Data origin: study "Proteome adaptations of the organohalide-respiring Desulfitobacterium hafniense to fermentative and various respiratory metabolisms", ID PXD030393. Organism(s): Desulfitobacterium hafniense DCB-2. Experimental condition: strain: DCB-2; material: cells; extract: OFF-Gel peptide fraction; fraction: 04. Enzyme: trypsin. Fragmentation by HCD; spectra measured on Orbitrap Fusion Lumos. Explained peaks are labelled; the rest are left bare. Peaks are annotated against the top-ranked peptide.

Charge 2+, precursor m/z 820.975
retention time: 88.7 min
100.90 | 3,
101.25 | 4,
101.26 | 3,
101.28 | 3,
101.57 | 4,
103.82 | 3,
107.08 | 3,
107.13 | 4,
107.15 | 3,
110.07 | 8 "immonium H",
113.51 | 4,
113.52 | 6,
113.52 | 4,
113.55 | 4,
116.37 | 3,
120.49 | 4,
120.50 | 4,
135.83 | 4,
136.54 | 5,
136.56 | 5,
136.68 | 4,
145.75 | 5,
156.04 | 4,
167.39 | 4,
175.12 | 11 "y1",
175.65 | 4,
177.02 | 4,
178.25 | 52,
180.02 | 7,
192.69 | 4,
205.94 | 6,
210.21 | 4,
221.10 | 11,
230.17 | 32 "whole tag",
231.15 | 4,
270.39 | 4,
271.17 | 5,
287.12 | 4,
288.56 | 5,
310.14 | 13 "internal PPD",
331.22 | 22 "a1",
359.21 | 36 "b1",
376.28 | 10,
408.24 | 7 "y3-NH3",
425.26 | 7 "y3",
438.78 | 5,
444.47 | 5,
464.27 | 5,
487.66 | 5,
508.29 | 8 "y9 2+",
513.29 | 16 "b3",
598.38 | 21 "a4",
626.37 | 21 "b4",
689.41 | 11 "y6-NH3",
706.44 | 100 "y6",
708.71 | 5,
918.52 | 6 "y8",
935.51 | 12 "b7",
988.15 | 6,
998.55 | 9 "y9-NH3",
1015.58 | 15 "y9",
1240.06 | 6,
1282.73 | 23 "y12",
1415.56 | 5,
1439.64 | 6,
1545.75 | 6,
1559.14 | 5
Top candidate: (tmt)-EPGLPPDPLAHLR (99%)
Formula: C72[13C]4H122N19[15N]O20; Theoretical neutral mass: 1639.9249 Da; Intensity explained: 58%; Backbone bonds with an ion: 7 of 12; From protein: Anthranilate synthase (Dhaf_4375, B8FVH8); Location: 65-77; Species: Desulfitobacterium hafniense; Measured neutral mass: 1639.935 Da; Residues whose order the peaks leave open: P2-G3, P6-D7, P8-A10, H11-L12